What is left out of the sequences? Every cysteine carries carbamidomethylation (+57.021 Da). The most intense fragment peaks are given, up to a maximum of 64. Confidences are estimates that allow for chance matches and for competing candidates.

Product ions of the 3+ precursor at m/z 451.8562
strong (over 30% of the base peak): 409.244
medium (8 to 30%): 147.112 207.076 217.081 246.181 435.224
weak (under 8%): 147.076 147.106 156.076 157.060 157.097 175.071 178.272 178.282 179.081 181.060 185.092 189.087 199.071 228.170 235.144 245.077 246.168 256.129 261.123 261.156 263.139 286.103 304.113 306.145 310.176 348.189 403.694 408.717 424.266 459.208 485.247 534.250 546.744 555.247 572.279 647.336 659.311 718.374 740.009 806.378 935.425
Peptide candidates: {"DESSEFSSHSNK": "very strong, 99%"}
Elemental formula: C54H80N16O25
Theoretical neutral mass: 1352.5481 Da
Share of listed intensity explained: 27%
Bond coverage: 9 of 11
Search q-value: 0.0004
Neutral mass: 1352.547 Da
Peak annotations: 147.112: y1, 217.081: a2, 245.077: b2, 261.156: y2, 304.113: a3, 348.189: y3, 403.694: y7^2, 459.208: y8-H2O^2, 485.247: y4, 555.247: y10^2, 572.279: y5, 659.311: y6, 806.378: y7, 935.425: y8
Another precursor seems to contribute: SPALSDANK (2+, m/z 451.73): 185.092: b2, 256.129: b3, 534.250: y5, 647.336: y6, 718.374: y7

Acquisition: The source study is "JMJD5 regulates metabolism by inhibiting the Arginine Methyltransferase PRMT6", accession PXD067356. Species listed for the study: Homo sapiens and Mus musculus. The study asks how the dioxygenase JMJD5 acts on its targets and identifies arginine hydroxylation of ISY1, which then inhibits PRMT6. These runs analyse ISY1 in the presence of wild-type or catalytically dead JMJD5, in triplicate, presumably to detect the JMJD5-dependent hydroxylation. Recorded for this sample: genotype: JMJD5 catalytically dead mutant. Protease for the digest: trypsin. The instrument was Orbitrap Fusion Lumos, and the fragmentation method was HCD.